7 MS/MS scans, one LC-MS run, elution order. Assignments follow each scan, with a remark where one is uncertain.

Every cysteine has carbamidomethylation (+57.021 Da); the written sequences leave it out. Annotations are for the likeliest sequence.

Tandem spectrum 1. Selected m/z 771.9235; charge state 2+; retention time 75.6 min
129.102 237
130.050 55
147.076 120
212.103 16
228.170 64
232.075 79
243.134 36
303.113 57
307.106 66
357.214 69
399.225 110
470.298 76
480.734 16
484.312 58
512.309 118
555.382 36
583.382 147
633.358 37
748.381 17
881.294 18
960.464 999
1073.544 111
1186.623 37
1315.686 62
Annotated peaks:
- y5, 633.358
- y6, 748.381
- y8, 960.464
- y8^2+, 480.734
- y9, 1073.544
- y10, 1186.623
- y11, 1315.686
- b2, 228.170
- b3, 357.214
- b4, 470.298
- b5, 583.382
- a5, 555.382
- EL internal, 243.134
- KELI internal, 484.312
Assignment: VKELIPDDAHLHR
Probability: 99%
Other possibilities: -

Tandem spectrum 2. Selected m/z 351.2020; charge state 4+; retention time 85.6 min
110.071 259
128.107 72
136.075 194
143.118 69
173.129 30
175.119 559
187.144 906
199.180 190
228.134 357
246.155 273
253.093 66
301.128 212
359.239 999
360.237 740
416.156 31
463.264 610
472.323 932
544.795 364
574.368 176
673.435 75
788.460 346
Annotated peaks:
- y1, 175.119
- y3, 360.237
- y5, 574.368
- y6, 673.435
- y7, 788.460
- y8^2+, 463.264
- y9^2+, 544.795
- a2, 173.129
- HD internal, 253.093
- YH internal, 301.128
- YHD internal, 416.156
- imm H, 110.071
- imm Y, 136.075
Assignment: VTLYHDVTIGKR
Probability: 99%
Other possibilities: -

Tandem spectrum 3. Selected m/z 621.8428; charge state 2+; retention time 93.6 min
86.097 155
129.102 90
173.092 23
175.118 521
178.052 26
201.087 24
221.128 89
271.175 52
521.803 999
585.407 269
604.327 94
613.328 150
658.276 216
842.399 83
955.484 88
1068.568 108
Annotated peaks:
- y1, 175.118
- y5, 585.407
- y9^2+, 521.803
- b2, 201.087
- b6, 658.276
- b8, 842.399
- b9, 955.484
- b10, 1068.568
- y2-NH3, 271.175
- a2, 173.092
- precursor-NH3^2+, 613.328
- imm L/I, 86.097
Assignment: AEGREDIAILR
Probability: 99%
Other possibilities: -

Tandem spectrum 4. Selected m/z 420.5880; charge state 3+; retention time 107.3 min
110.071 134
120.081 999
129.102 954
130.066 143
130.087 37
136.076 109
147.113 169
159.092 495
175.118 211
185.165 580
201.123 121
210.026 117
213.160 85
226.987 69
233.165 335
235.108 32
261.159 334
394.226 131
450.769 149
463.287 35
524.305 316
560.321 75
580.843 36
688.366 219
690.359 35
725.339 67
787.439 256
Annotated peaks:
- y1, 175.118
- y4, 560.321
- y5, 688.366
- y6, 787.439
- y6^2+, 394.226
- y7^2+, 450.769
- y8^2+, 524.305
- y9^2+, 580.843
- b2, 213.160
- a2, 185.165
- LF-CO internal, 233.165
- LF internal, 261.159
- imm F, 120.081
Assignment: VLFLVQKEQR
Probability: 99%
Other possibilities: -

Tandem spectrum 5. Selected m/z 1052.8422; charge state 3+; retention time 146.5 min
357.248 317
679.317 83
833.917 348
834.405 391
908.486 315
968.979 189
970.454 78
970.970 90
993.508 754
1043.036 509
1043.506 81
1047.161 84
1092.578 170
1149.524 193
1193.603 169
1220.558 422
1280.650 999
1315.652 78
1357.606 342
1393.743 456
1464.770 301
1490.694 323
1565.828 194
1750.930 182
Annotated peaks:
- y7, 834.405
- y10, 1149.524
- y11, 1220.558
- y12, 1357.606
- y12^2+, 679.317
- y15^2+, 833.917
- y18^2+, 970.454
- b14, 1490.694
- b18^2+, 968.979
- precursor-NH3^3+, 1047.161
Assignment: MLRELYAPGADSGEPIVHAEGEECGLVTR
Probability: 60%
Other possibilities: -

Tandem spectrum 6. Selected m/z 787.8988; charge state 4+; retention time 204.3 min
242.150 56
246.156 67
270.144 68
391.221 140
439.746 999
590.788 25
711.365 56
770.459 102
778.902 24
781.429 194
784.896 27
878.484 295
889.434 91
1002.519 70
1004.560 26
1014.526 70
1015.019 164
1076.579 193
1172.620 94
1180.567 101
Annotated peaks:
- y7, 781.429
- y7^2+, 391.221
- y8, 878.484
- y8^2+, 439.746
- y10, 1076.579
- b2, 242.150
- b11, 1180.567
- b11^2+, 590.788
- b13^2+, 711.365
- b14^2+, 784.896
Assignment: IQFSQHGGPEVLQFVEFEPTPPGPQQVR
Probability: 90%
Other possibilities: -

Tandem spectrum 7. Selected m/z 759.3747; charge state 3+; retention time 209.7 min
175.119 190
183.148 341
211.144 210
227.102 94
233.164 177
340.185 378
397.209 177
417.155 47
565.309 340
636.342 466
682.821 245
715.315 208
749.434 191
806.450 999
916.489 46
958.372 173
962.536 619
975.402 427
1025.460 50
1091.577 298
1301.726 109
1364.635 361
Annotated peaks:
- y1, 175.119
- y4, 565.309
- y5, 636.342
- y6, 749.434
- y7, 806.450
- y9, 962.536
- y10, 1091.577
- y12, 1301.726
- b3, 417.155
- b6, 715.315
- b8, 975.402
- b8-NH3, 958.372
- PL-CO internal, 183.148
- PL internal, 211.144
- EP internal, 227.102
- EPL internal, 340.185
- PLEG internal, 397.209
Assignment: CQQLNAMEPLEGVGLAYINR
Probability: 99%
Other possibilities: -

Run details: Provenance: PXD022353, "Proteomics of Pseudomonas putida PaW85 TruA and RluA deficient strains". The sample was prepared from Pseudomonas putida KT2440. Sample conditions: strain: PaW85 (KT2440 isogenic); material: whole cells; genotype: truA deletion; medium: M9 glucose + casamino acids; time: mid-log phase. Digestion: trypsin. The instrument was LTQ Orbitrap XL.